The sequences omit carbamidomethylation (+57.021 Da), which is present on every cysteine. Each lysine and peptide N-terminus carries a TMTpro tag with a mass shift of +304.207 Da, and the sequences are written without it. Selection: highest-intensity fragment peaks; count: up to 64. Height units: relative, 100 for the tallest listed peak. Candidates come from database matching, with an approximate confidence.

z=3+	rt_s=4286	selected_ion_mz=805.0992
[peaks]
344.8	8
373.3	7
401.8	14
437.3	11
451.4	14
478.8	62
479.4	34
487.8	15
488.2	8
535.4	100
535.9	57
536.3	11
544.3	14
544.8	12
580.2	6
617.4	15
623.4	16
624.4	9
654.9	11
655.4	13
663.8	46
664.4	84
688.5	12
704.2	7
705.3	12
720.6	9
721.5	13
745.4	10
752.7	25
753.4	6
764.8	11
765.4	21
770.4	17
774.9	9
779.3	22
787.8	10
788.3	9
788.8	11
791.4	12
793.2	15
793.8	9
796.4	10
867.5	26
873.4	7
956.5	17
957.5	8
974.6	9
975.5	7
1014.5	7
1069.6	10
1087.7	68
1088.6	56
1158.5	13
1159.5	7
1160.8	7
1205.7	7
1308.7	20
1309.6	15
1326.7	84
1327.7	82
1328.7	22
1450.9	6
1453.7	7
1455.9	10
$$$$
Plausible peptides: {"ALQAGGATLPAGSFDEDGK": "99%"}
Mods: only the fixed ones; Calculated monoisotopic mass: 2412.2782 Da; Precursor error: -1.0 ppm; Matched intensity: 54%; Cleavages seen: 11 of 18; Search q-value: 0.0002; Protein's organism: Streptomyces formicae; Order taken from the database: A1-Q3, A7-T8, P10-A11, G12-S13, D15-E16, D17-G18
Labelled peaks: [(344.8, "b4++"), (373.3, "b5++"), (401.8, "b6++"), (451.4, "y1"), (487.8, "b8++"), (535.4, "b9-H2O++"), (544.3, "b9++"), (617.4, "b3"), (623.4, "y3"), (654.9, "y10-H2O++"), (663.8, "y10++"), (688.5, "b4"), (720.6, "y11++"), (745.4, "b5"), (867.5, "y5"), (956.5, "b8-H2O"), (957.5, "b8-H2O isotope"), (974.6, "b8"), (975.5, "b8 isotope"), (1014.5, "y6"), (1087.7, "b9"), (1088.6, "b9 isotope"), (1158.5, "y8"), (1159.5, "y8 isotope"), (1308.7, "y10-H2O"), (1309.6, "y10-H2O isotope"), (1326.7, "y10"), (1327.7, "y10 isotope")]

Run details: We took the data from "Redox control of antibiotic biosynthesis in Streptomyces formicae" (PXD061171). The sample originates from Streptomyces formicae. Recorded for this sample: material: whole-cell biomass; medium: SFM agar; time: 5 days growth. Digestion of the proteins employed trypsin. Tandem mass spectra were obtained on Orbitrap Eclipse by means of CID fragmentation. Expect fragment mass errors of up to 0.5 m/z.